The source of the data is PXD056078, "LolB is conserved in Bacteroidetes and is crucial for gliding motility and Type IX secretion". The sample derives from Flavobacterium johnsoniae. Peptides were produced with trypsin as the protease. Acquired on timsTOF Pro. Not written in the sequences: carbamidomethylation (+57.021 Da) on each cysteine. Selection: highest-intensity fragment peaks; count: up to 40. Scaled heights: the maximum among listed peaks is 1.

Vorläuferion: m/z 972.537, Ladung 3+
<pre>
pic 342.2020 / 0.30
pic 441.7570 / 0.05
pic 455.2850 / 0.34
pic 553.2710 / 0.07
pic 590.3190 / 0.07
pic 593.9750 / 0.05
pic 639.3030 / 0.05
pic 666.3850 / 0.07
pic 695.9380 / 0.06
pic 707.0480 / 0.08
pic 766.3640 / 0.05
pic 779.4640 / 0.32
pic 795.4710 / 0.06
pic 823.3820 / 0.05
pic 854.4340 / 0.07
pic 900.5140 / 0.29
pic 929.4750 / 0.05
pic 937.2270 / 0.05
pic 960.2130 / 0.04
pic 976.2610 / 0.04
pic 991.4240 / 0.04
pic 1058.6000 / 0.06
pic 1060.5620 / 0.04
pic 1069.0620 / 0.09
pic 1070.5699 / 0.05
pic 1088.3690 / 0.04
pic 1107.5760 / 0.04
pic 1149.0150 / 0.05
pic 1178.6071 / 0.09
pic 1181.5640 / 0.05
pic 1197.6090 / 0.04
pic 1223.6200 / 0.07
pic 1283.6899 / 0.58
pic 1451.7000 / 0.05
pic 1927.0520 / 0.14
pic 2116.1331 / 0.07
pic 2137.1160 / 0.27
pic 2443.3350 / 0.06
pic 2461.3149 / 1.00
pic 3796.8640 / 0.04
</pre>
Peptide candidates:
#1 DLLIPNIPVSGINGTGAPGASAPTLNAGTVK: about even
Measured neutral mass: 2914.589 Da
Matched peaks:
- b_3, 342.2020
- y_9-H2O++, 441.7570
- b_4, 455.2850
- b_6, 666.3850
- b_7, 779.4640
- y_9, 900.5140
- y_24-NH3++, 1060.5620
- y_24++, 1069.0620
- y_14, 1283.6899
- y_24, 2137.1160
- y_27, 2461.3149